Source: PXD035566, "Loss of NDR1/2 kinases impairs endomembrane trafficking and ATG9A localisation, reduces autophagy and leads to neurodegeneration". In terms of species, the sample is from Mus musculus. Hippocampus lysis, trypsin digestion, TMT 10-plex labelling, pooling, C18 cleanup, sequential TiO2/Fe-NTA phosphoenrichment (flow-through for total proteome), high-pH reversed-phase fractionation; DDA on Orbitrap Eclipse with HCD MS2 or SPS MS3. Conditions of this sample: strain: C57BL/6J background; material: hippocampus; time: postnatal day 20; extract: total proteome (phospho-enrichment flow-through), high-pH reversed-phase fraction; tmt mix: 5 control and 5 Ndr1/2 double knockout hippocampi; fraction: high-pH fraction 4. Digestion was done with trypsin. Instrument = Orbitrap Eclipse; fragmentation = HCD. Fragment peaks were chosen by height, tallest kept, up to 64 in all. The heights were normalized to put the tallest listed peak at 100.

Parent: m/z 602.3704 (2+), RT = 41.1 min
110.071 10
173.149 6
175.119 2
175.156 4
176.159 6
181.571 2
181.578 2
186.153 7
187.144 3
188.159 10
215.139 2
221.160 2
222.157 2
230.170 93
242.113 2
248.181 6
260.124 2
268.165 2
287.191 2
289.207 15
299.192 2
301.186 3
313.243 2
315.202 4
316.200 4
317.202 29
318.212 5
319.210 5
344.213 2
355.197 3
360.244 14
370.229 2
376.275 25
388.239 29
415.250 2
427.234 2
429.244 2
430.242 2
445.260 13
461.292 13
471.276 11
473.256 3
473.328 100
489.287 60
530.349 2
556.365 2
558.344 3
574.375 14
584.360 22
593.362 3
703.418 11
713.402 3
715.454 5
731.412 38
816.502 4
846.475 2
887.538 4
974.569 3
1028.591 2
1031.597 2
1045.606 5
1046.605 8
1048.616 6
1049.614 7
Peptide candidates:
  [TMT6plex]-SATIEPK[TMT6plex] [firm, 98%]
Matched intensity: 73%
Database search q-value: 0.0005
Species: Mus musculus
Observed mass: 1202.726 Da
Stretches of unproven order: I4-E5
Ions assigned: internal-TI-CO = 187.14; internal-TI = 215.14; intact tag = 230.17; a1 = 289.21; b1 = 317.20; a2 = 360.24; b2-H2O = 370.23; y1 = 376.28; b2 = 388.24; a3 = 461.29; b3-H2O = 471.28; y2 = 473.33; b3 = 489.29; b4-H2O = 584.36; precursor-H2O^2+ = 593.36; a5 = 703.42; b5-H2O = 713.40; y4 = 715.45; b5 = 731.41; y5 = 816.50; y6 = 887.54